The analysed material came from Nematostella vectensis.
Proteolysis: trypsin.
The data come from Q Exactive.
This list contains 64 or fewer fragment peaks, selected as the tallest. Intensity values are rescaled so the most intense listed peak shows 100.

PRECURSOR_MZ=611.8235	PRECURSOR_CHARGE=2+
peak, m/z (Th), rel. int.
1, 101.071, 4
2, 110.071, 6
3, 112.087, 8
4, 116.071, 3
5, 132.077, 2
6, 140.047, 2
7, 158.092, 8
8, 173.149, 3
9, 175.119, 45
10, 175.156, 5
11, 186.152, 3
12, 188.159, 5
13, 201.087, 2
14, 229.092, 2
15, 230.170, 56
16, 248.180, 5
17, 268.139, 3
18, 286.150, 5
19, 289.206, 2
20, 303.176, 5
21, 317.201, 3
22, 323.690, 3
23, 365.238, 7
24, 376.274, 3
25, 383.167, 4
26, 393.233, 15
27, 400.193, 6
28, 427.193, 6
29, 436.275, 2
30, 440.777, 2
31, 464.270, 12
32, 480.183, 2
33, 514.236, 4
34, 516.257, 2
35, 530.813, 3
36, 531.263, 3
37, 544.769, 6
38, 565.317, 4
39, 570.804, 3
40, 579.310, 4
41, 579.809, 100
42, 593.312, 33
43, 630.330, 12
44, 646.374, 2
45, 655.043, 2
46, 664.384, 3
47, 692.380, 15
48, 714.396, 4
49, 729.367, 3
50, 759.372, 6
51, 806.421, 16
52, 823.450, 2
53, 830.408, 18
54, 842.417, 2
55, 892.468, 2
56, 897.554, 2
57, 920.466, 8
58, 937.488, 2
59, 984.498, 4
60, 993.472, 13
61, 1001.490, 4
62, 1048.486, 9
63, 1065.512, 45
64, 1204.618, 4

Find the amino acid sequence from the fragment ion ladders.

The precursor's neutral mass is 1221.632 Da, given m/z 611.8235 and charge 2+.

The y series goes from the C-terminus, and its starting value is water plus a proton (19.018):
y1 175.119: +156.101 = R
y2 303.176: +128.057 = Q
y4 531.263: +228.087 = possibly M + P, or N + N
y5 630.330: +99.067 = V
y6 759.372: +129.042 = E
y7 830.408: +71.036 = A
From: last y ion; to: whole peptide (MH+); difference: 392.23 = Y with the terminal +229.16

The b-ion series, read from the N-terminus, with a start of 1.007 (one proton):
b1 393.233: +392.226 = Y with the terminal +229.16
b2 464.270: +71.037 = A
b3 593.312: +129.042 = E
b4 692.380: +99.068 = V
b5 806.421: +114.041 = N
b6 920.466: +114.045 = N
End of the b ladder to MH+ - H2O: 284.16 = possibly Q + R

Peptide matched to the spectrum: [+229.1629]-YAEVNNQR, computed mass 1221.630 Da.

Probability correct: 99%
Explained peaks: intact tag (230.170); y1 (175.119); b3 (593.312); y7 (830.408); b5 (806.421); b4 (692.380); b1 (393.233); y5 (630.330); b2 (464.270); b6 (920.466); imm(R-NH3) (112.087); y1-NH3 (158.092); a1 (365.238); y6 (759.372); y3-NH3 (400.193); y2-NH3 (286.150); y2 (303.176); y4-NH3 (514.236); a3 (565.317); imm(Q) (101.071); a4 (664.384); y4 (531.263); a6 (892.468); a2 (436.275)